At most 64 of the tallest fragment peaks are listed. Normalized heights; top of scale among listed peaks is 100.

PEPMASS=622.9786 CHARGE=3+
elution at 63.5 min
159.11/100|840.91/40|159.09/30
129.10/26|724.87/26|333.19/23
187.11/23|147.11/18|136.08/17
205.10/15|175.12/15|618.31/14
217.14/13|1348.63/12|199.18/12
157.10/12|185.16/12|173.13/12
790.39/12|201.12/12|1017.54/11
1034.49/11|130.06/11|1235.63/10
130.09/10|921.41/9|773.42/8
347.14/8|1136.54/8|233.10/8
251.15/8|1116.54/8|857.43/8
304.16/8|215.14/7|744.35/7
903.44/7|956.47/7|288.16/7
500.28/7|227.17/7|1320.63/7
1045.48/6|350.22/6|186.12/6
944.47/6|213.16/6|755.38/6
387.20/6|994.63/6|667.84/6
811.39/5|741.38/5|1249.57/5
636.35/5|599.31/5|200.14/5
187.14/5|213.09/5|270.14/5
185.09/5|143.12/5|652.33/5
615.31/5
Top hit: SVTMNVVNDRDGFVWK
Reliability: confident
Other contenders: none found
Modifications: none
Chemical formula: C82H127N23O25S
Theoretical neutral mass: 1865.9094 Da
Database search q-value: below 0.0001
What each peak is: 129.10 -> y1-H2O, 130.09 -> y1-NH3, 147.11 -> y1, 159.09 -> immonium W, 159.11 -> a2, 173.13 -> int VT-CO, 187.11 -> b2, 201.12 -> int VT, 205.10 -> int TM-CO, 233.10 -> int TM, 270.14 -> b3-H2O, 288.16 -> b3, 333.19 -> y2, 618.31 -> y10²⁺, 636.35 -> y5, 667.84 -> y11²⁺, 724.87 -> y12²⁺, 790.39 -> y13²⁺, 840.91 -> y14²⁺, 1116.54 -> b10, 1136.54 -> y9

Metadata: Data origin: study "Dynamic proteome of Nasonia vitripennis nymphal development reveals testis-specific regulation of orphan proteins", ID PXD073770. This sample is of Nasonia vitripennis origin. The protease here was trypsin. MS used: Q Exactive HF.